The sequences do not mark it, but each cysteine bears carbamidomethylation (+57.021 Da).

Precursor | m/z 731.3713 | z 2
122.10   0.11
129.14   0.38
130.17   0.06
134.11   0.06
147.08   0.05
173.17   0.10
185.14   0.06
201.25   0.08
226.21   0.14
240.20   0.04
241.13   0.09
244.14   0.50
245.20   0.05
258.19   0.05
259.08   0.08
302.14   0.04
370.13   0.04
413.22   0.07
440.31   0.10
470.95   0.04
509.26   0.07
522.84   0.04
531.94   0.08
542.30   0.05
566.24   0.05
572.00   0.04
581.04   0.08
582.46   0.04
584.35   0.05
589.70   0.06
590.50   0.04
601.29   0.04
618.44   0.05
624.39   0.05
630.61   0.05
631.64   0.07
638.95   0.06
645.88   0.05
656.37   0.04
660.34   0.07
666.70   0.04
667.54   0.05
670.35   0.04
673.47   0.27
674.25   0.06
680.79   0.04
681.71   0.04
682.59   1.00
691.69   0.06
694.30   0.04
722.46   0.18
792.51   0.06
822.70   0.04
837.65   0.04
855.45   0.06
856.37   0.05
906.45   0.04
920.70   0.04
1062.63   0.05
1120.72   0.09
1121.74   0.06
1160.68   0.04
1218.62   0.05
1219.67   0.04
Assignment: SPVEEKGKS(ph)PVPK (99%)
Modified residues: phosphorylation on S9; Molecular formula: C61H105N16O23P; Precursor error: +0.3 ppm; Observed mass: 1460.728 Da; Order not fixed by the main ion series: S1-P2, V3-E4, G7-K8, P10-V11
Peak annotations: 682.59 (p-H3PO4++) | 244.14 (y2+) | 129.14 (y1-H2O+) | 722.46 (p-H2O++) | 226.21 (y2-H2O+) | 440.31 (y4+) | 1120.72 (b11-H3PO4+) | 413.22 (b4+) | 509.26 (y5-H3PO4+) | 1121.74 (b11-H3PO4+ isotope) | 792.51 (y7+) | 855.45 (b8+) | 185.14 (b2+) | 147.08 (y1+) | 1218.62 (b11+) | 542.30 (b5+) | 1219.67 (b11+ isotope) | 822.70 (y8-H3PO4+) | 694.30 (y7-H3PO4+) | 1160.68 (y10-H2O+) | 670.35 (b6+)

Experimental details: The analysed material came from Homo sapiens. The instrument in this experiment was Orbitrap Fusion Lumos. The fragment scans are low resolution (about ±0.5 m/z).